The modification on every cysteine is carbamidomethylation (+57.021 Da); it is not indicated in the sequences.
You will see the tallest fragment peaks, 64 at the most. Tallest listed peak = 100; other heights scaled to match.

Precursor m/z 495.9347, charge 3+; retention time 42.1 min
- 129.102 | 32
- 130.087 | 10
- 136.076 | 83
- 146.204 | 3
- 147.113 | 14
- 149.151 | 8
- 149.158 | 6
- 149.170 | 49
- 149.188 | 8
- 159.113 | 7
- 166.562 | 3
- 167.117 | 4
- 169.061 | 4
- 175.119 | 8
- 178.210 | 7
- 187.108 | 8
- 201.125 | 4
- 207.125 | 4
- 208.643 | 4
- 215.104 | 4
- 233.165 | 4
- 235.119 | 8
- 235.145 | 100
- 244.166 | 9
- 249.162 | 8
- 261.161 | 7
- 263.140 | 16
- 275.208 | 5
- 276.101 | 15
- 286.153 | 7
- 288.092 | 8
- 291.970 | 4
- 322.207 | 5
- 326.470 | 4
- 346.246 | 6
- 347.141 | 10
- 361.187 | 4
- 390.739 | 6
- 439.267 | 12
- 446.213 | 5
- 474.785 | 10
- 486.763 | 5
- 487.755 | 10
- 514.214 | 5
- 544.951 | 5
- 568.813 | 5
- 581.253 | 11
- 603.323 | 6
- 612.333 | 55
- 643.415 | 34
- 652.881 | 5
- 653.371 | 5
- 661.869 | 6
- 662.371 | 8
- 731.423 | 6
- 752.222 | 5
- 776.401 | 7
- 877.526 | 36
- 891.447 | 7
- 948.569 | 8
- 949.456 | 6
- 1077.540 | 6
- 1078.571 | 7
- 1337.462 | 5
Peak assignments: y(1) +K 147.113 | y(2) +K 275.208 | y(3) +A 346.246 | y(6) +PSL 643.415 | y(6)²⁺ 322.207 | y(7)²⁺ +H 390.739 | y(8) +P 877.526 | y(8)²⁺ 439.267 | y(9) +A 948.569 | y(9)²⁺ 474.785 | y(11)²⁺ +GM 568.813 | y(12)²⁺ +S 612.333 | y(13)²⁺ +V 661.869 | b(2) +YV 263.140 | y(1)-H2O 129.102 | y(1)-NH3 130.087 | y(12)-H2O²⁺ 603.323 | a(2) 235.145 | internal-VS-CO 159.113 | internal-VS 187.108 | internal-SL 201.125 | internal-PH-CO 207.125 | internal-PH 235.119 | internal-SGM 276.101 | internal-SGMA 347.141 | imm Y 136.076 | y(13)²⁺ isotope 662.371
Peptide matches:
1. YVSGMAPHPSLAKK, probability 99%
Chemical formula: C67H108N18O18S
Calculated mass: 1484.7810 Da
Matched intensity: 66%
Residues whose order the peaks leave open: G4-M5, P9-L11

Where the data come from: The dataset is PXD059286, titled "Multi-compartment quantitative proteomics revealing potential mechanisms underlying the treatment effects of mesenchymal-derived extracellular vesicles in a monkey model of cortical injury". Organism: Macaca mulatta. For digestion, trypsin was used. Fragmentation was carried out by HCD, with Orbitrap Fusion Lumos as the instrument.